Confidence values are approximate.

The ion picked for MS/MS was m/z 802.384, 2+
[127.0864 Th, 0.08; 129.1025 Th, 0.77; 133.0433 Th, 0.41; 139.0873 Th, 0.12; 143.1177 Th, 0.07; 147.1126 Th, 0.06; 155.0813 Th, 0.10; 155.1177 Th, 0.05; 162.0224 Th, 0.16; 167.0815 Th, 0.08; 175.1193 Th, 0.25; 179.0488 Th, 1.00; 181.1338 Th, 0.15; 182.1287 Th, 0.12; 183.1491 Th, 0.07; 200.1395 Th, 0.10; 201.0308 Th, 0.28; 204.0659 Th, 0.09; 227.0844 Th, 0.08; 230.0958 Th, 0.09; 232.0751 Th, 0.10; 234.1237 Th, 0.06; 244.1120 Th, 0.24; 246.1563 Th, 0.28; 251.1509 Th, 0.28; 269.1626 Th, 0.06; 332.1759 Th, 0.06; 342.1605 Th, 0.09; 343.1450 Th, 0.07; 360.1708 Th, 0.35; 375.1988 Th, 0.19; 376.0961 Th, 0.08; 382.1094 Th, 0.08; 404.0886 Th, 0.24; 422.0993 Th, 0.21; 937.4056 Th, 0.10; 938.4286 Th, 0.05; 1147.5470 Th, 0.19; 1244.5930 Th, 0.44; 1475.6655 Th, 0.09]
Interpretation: KAC[Carbamidomethyl]PPLSC[Carbamidomethyl]SLDEAR
Certainty: near certain, 99%
Other candidates: none
Modifications: carbamidomethylation on C3 and carbamidomethylation on C8 | Molecular formula: C65H110N20O23S2 | Matched intensity: 37% | Cleavages seen: 8 of 13 | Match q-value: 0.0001 | Source protein: Mucin-5AC (MUC5AC, P98088) | Position in protein: 5496-5509 | Organism: Homo sapiens | Precursor neutral mass: 1602.753 Da | Residues the ladder does not order: P5-L6, S7-D11
Identified fragments:
| m/z | ion |
|---|---|
| 133.0433 | imm C(cam) |
| 175.1193 | y1 |
| 182.1287 | b2-H2O |
| 200.1395 | b2 |
| 246.1563 | y2 |
| 332.1759 | a3 |
| 342.1605 | b3-H2O |
| 343.1450 | b3-NH3 |
| 360.1708 | b3 |
| 375.1988 | y3 |
| 937.4056 | y8 |
| 1147.5470 | y10 |
| 1244.5930 | y11 |
| 1475.6655 | y13 |

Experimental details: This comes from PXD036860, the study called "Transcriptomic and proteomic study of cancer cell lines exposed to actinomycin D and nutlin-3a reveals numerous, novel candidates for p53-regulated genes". Sample source (organism): Homo sapiens. The sample: strain: A549; time: 48 h; medium: DMEM + 10% FBS 24 h, then serum-free DMEM 24 h. Proteins were proteolysed with trypsin. The measurements used Q Exactive as the mass spectrometer and HCD for fragmentation.